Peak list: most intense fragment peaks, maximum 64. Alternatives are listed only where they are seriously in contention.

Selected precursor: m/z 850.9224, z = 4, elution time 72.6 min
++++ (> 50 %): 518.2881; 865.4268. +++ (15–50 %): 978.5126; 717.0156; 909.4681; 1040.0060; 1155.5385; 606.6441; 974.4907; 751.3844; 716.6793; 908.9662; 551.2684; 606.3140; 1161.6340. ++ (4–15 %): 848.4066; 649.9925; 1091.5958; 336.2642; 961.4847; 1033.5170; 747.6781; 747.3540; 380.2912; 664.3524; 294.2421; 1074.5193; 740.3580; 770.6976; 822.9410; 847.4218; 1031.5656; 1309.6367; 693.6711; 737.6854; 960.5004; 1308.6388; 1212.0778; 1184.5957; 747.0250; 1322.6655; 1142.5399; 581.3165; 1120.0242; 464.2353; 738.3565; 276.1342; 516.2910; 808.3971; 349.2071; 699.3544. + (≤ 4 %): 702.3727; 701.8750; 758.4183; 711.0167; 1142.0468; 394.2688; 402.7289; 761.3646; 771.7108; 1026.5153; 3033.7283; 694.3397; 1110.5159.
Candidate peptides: {"TQRPAHILNPHHLEGDMMC(cam)ALLNSISDTTK": "secure"}
Mods: carbamidomethylation on C19
Monoisotopic mass: 3399.6486 Da
Precursor mass error: +3.5 ppm
Intensity explained: 56%
Bond coverage: 17 of 29
Source protein: E3 SUMO-protein ligase ZNF451 (ZNF451, Q9Y4E5)
Position in protein: 994-1023
Order not fixed by the main ion series: T1-I7, L8-N9, P10-H12, G15-D16, T28-K30
Ion assignments: y5++ 276.1342, y3 349.2071, b7++ 402.7289, y4 464.2353, b9++ 516.2910, y5 551.2684, b16+++ 606.3140, b16+++ 13C 606.6441, b17+++ 649.9925, y6 664.3524, b18+++ 693.6711, b12++ 701.8750, b12++ 13C 702.3727, y7 751.3844, b13++ 758.4183, b20+++ 770.6976, b21+++ 808.3971, b14++ 822.9410, y8-H2O 847.4218, y8-NH3 848.4066, y8 865.4268, b16++ 908.9662, b16++ 13C 909.4681, y9-H2O 960.5004, y9-NH3 961.4847, b17++ 974.4907, y9 978.5126, b18++ 1040.0060, y10 1091.5958, b19++ 1120.0242, b20++ 1155.5385, b21++ 1212.0778, y12 1322.6655

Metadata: Biological source: Homo sapiens. Sample details: strain: U2OS; treatment: hydroxyurea; time: 2 h; extract: His10-SUMO-2 conjugate purification (denaturing). The enzyme used for digestion was trypsin. The fragments were produced by HCD.